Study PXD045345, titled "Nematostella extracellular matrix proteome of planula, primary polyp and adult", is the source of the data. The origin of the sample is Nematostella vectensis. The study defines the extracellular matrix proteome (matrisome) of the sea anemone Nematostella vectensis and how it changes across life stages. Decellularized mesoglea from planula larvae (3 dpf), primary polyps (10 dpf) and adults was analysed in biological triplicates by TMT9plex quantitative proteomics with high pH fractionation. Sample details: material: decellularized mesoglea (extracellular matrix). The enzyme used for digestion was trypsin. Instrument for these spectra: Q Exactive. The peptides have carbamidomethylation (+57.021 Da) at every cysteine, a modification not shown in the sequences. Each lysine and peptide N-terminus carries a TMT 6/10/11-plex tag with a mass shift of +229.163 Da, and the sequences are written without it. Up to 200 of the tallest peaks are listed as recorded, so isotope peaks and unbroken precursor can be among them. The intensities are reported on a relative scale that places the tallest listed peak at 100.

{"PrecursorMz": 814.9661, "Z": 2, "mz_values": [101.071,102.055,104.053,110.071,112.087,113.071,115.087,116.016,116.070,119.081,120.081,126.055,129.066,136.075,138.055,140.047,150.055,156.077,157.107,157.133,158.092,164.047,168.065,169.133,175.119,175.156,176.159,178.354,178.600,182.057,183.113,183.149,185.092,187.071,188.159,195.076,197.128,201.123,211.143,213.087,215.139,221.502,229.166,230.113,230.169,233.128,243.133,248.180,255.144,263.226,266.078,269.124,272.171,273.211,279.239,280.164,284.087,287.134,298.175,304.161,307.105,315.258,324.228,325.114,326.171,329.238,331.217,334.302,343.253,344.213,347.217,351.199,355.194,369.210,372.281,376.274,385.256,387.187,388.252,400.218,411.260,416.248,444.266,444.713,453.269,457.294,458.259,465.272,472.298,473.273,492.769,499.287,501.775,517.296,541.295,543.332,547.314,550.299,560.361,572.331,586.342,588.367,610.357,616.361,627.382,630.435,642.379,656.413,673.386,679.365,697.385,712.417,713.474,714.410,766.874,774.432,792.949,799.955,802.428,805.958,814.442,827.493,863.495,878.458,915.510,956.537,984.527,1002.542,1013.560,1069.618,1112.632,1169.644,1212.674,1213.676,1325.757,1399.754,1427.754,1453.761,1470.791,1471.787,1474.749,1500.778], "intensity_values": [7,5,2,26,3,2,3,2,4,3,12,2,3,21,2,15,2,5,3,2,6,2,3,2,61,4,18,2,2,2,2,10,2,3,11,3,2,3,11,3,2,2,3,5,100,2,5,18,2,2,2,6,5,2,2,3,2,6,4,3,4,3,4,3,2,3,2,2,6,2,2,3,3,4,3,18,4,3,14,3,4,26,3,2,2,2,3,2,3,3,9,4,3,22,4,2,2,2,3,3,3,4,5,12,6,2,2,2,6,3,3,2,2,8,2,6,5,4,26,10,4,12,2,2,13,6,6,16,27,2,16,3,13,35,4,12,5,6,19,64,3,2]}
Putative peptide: WTVGEISPIIER
Est. probability: 99%
PTMs: only the fixed ones
Formula: C72[13C]4H122N17[15N]O21
From protein: BTB domain-containing protein (NEMVEDRAFT_v1g161461, A7RQ26)
Stretches of unproven order: P8-I9
Explained peaks: immonium E 102.055, immonium R-NH3 112.087, y1-H2O 157.107, y1-NH3 158.092, y1 175.119, intact tag 230.169, internal-ISP-H2O 280.164, y2-NH3 287.134, internal-ISP 298.175, y2 304.161, internal-PII 324.228, internal-TVGE 387.187, a1 388.252, y3-NH3 400.218, internal-ISPI 411.260, b1 416.248, internal-PIIE 453.269, b2-H2O 499.287, b2 517.296, a3 588.367, y5-NH3 610.357, b3 616.361, y5 627.382, b4 673.386, y6-NH3 697.385, y6 714.410, a5 774.432, b5 802.428, precursor-H2O(2+) 805.958, y7 827.493, b6 915.510, y8 956.537, b7-H2O 984.527, b7 1002.542, y9 1013.560, y10 1112.632, b9 1212.674, y11 1213.676, b10 1325.757